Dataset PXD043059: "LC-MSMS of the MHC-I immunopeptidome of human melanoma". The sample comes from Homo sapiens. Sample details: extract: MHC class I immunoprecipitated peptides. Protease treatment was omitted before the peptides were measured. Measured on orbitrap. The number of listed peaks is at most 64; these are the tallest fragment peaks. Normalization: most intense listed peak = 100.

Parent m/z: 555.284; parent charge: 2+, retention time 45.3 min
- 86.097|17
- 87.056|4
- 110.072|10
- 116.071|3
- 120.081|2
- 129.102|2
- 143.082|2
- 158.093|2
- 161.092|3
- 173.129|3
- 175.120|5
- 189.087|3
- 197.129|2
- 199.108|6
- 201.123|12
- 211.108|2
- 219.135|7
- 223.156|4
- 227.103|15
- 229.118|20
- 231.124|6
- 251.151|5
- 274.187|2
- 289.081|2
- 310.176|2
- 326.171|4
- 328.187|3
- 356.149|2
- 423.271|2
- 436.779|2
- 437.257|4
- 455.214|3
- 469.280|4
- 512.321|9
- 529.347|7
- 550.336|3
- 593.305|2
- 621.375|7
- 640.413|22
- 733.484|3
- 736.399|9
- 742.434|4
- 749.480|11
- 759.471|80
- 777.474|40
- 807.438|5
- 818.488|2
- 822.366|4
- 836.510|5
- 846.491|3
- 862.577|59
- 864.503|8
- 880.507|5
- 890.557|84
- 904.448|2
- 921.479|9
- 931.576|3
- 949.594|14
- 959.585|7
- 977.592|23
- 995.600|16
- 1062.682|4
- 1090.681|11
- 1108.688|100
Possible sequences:
* STNADALYVR [0.90]
Modified residues: none
Bonds covered: 8 of 9
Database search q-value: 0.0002
From protein: DnaJ homolog subfamily C member 7 (DNAJC7, Q99615)
Position in protein: 207-216
Protein's organism: Homo sapiens
Precursor neutral mass: 1108.553 Da
What each peak is: 86.097 is immonium L/I, 736.399 is y6, 921.479 is y8, 621.375 is y5, 807.438 is y7, 175.120 is y1, 437.257 is y3, 87.056 is immonium N, 550.336 is y4, 189.087 is b2, 161.092 is a2, 274.187 is y2, 158.093 is y1-NH3, 904.448 is y8-NH3